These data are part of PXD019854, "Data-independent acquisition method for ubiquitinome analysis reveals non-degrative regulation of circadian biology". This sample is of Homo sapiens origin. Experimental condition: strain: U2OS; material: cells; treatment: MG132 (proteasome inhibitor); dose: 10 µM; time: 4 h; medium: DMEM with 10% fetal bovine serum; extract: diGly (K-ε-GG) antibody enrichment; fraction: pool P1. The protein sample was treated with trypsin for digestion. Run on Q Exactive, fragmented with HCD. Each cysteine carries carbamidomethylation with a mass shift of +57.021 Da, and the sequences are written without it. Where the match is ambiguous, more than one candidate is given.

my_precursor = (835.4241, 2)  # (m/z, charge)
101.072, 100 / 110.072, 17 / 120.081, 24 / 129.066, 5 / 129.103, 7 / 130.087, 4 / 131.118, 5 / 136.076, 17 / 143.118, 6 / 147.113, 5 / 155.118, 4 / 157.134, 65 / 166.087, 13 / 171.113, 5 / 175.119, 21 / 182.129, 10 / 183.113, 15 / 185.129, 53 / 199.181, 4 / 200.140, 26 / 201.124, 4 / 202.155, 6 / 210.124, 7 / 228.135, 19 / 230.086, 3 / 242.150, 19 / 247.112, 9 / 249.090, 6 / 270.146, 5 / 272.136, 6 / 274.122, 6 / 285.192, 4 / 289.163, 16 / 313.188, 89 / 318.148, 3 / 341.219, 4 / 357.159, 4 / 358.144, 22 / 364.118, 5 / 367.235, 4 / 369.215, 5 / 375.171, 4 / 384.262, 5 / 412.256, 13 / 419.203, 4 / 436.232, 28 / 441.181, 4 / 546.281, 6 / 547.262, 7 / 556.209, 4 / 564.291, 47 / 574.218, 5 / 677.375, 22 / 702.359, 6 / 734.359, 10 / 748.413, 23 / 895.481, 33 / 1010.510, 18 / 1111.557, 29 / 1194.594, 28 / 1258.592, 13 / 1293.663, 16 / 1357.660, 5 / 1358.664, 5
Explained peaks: [(175.119, "y(1)"), (289.163, "y(2)"), (436.232, "y(3)"), (564.291, "y(4)"), (677.375, "y(5)"), (748.413, "y(6)"), (895.481, "y(7)"), (1010.510, "y(8)"), (1111.557, "y(9)"), (1258.592, "y(10)"), (1357.660, "y(11)"), (185.129, "b(2)"), (313.188, "b(3)"), (412.256, "b(4)"), (272.136, "y(2)-NH3"), (419.203, "y(3)-NH3"), (546.281, "y(4)-H2O"), (547.262, "y(4)-NH3"), (1194.594, "y(10)-CH4SO"), (1293.663, "y(11)-CH4SO"), (734.359, "y(12)-H2O^2"), (157.134, "a(2)"), (285.192, "a(3)"), (384.262, "a(4)"), (200.140, "internal QV-CO"), (228.135, "internal QV"), (242.150, "internal LQ"), (247.112, "internal VM[+15.9949]"), (249.090, "internal M[+15.9949]T"), (341.219, "internal LQV"), (364.118, "internal M[+15.9949]TD"), (375.171, "internal QVM[+15.9949]"), (101.072, "Imm-Q"), (120.081, "Imm-F"), (1358.664, "y(11) iso1")]
Proposed sequence: ALQVM[+15.9949]TDFAIQFNR
Chance of being right: 99%
Modified residues: oxidation on M5
Molecular formula: C74H116N20O22S
Bond coverage: 12 of 13
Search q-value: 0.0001